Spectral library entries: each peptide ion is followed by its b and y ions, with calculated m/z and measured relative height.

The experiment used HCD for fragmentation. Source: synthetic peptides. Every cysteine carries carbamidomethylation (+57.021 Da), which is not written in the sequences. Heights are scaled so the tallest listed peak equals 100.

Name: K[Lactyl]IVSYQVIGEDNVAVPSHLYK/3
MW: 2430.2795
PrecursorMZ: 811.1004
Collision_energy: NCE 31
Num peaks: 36
147.113 30 y1
310.176 20 y2
314.207 23 b2
332.189 4 b5^2
372.706 12 y6^2
396.219 7 b6^2
413.276 16 b3
422.240 1 y7^2
423.260 2 y3
445.753 1 b7^2
500.308 6 b4
502.295 5 b8^2
507.293 5 y9^2
530.805 1 b9^2
560.319 7 y4
564.314 1 y10^2
663.371 4 b5
744.404 100 y6
791.430 10 b6
820.936 10 y15^2
843.472 13 y7
890.498 38 b7
914.509 53 y8
966.497 7 y17^2
1003.582 18 b8
1013.578 1 y9
1059.547 6 y19^2
1061.563 5 b19^2
1127.621 6 y10
1242.648 6 y11
1304.673 10 b11
1371.690 2 y12
1418.716 4 b12
1428.712 8 y13
1517.785 1 b13
1541.796 4 y14

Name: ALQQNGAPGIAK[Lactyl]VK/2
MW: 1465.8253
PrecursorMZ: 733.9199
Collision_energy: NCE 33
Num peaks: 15
147.113 15 y1
185.128 12 b2
246.181 8 y2
313.187 11 b3
392.750 10 y7^2
441.246 18 b4
446.297 11 y3
517.334 22 y4
687.440 6 y6
784.493 100 y7
855.530 12 y8
912.551 25 y9
1021.543 4 b11
1026.594 20 y10
1154.653 5 y11

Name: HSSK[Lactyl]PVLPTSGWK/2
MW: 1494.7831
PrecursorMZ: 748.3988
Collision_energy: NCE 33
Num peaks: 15
147.113 43 y1
225.098 79 b2
333.192 15 y2
390.214 13 y3
477.246 12 y4
512.246 30 b4
675.346 80 y6
708.367 11 b6
788.430 29 y7
821.452 26 b7
887.499 10 y8
984.551 100 y9
1184.667 14 y10
1271.699 22 y11
1358.731 25 y12

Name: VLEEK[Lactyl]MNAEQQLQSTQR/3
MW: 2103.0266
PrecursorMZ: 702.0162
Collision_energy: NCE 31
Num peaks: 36
175.119 26 y1
202.616 1 y3^2
213.160 38 b2
246.132 1 y4^2
303.178 10 y2
310.162 4 y5^2
336.184 2 b5^2
342.202 17 b3
366.704 3 y6^2
404.225 17 y3
430.733 1 y7^2
458.726 3 b7^2
471.245 10 b4
491.257 78 y4
494.244 11 b8^2
558.766 4 b9^2
619.316 100 y5
622.795 1 b10^2
671.361 22 b5
686.824 2 b11^2
732.400 67 y6
743.366 1 b12^2
802.401 7 b6
807.396 3 b13^2
860.458 52 y7
916.444 8 b7
946.444 2 y15^2
987.482 19 b8
988.517 30 y8
1116.524 8 b9
1117.560 9 y9
1188.597 5 y10
1244.583 3 b10
1302.640 5 y11
1372.641 2 b11
1433.680 2 y12

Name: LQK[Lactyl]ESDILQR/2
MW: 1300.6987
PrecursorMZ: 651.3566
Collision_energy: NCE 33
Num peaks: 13
175.119 25 y1
242.150 26 b2
303.178 9 y2
416.262 12 y3
442.266 11 b3
529.346 21 y4
530.785 5 y8^2
594.815 3 y9^2
644.373 8 y5
731.405 57 y6
860.447 74 y7
1060.563 100 y8
1188.622 3 y9

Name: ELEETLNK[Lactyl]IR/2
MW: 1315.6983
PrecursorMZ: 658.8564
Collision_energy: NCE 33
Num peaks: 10
175.119 51 y1
243.134 29 b2
288.203 31 y2
372.177 10 b3
488.319 26 y3
602.362 90 y4
715.446 68 y5
816.494 100 y6
945.536 88 y7
1074.579 94 y8